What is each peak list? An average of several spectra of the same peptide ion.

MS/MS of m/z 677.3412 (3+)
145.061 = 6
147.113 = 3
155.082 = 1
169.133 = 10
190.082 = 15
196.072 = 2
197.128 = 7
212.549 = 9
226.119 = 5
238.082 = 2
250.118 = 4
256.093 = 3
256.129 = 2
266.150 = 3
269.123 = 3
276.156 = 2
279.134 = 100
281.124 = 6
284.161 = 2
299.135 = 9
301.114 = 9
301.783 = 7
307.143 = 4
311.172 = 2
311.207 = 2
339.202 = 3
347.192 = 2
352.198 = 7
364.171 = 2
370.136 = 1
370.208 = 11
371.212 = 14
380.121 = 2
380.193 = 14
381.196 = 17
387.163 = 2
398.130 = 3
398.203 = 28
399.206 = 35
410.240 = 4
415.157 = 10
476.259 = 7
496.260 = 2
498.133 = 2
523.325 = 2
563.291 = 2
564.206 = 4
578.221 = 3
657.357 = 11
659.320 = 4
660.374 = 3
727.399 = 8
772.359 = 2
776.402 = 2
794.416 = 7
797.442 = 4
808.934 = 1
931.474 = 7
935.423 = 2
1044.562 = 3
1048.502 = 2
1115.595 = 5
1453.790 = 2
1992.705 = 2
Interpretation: [+56.0262]-DQNYPGAIAIHHPNVAEK, probability 0.90
PTMs: propionylation on the N-terminus; Elemental formula: C90H136N26O28; Theoretical neutral mass: 2029.0017 Da; Matched intensity: 12%
Peak identities:
145.061 = 6 unknown
147.113 = 3 y1
155.082 = 1 unknown
169.133 = 10 unknown
190.082 = 15 unknown
196.072 = 2 unknown
197.128 = 7 unknown
212.549 = 9 unknown
226.119 = 5 unknown
238.082 = 2 unknown
250.118 = 4 unknown
256.093 = 3 unknown
256.129 = 2 unknown
266.150 = 3 unknown
269.123 = 3 unknown
276.156 = 2 y2
279.134 = 100 unknown
281.124 = 6 unknown
284.161 = 2 unknown
299.135 = 9 unknown
301.114 = 9 unknown
301.783 = 7 unknown
307.143 = 4 unknown
311.172 = 2 unknown
311.207 = 2 unknown
339.202 = 3 unknown
347.192 = 2 y3
352.198 = 7 unknown
364.171 = 2 unknown
370.136 = 1 unknown
370.208 = 11 unknown
371.212 = 14 unknown
380.121 = 2 unknown
380.193 = 14 unknown
381.196 = 17 unknown
387.163 = 2 unknown
398.130 = 3 unknown
398.203 = 28 unknown
399.206 = 35 unknown
410.240 = 4 unknown
415.157 = 10 unknown
476.259 = 7 unknown
496.260 = 2 unknown
498.133 = 2 unknown
523.325 = 2 unknown
563.291 = 2 unknown
564.206 = 4 unknown
578.221 = 3 unknown
657.357 = 11 y6
659.320 = 4 unknown
660.374 = 3 unknown
727.399 = 8 y14(2+)
772.359 = 2 unknown
776.402 = 2 y7-18
794.416 = 7 y7
797.442 = 4 unknown
808.934 = 1 y15(2+)
931.474 = 7 y8
935.423 = 2 unknown
1044.562 = 3 y9
1048.502 = 2 unknown
1115.595 = 5 y10
1453.790 = 2 y14
1992.705 = 2 unknown

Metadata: Source species: Escherichia coli. Dissociation method: HCD.